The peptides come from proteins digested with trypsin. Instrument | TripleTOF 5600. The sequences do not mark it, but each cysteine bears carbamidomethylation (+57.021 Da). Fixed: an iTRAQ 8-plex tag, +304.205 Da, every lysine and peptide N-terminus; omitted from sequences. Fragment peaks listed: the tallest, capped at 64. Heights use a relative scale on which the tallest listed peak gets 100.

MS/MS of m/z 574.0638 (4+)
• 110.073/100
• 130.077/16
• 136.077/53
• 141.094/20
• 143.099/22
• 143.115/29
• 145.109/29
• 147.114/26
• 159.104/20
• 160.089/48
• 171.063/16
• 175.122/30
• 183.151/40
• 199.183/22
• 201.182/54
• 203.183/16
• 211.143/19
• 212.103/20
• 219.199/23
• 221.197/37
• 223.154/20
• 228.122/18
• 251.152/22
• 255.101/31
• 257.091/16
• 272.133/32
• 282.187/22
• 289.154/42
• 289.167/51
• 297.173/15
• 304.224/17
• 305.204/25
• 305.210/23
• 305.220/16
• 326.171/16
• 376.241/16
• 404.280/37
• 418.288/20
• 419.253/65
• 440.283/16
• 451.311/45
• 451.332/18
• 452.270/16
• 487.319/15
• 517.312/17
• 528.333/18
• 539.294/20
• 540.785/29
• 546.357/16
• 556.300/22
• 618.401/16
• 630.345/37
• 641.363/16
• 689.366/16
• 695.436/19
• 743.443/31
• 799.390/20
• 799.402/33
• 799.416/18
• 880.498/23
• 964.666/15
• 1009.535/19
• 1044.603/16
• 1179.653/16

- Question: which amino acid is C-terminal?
  The residue is arginine (R).

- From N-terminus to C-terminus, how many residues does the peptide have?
  Peptide length = 17 residues.

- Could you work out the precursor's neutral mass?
  Using (m/z − 1.00728) × 4, the mass is 2292.226 Da.

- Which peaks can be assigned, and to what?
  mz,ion
175.122,y1 +R
289.167,y2 +N
630.345,y5 +IID
743.443,y6 +L
880.498,y7 +H
419.253,b1 +N
799.402,b4 +HQD
1009.535,b6 +PL
540.785,b7++ +A
1179.653,b8 +V
272.133,y2-NH3
539.294,b2-NH3
326.171,internal DPL
110.073,imm H
136.077,imm Y
305.210,whole tag

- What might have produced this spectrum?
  {"NHQDPLAVAYHLIIDNR": "99%"}

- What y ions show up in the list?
  y1, y2, y5, y6 and y7.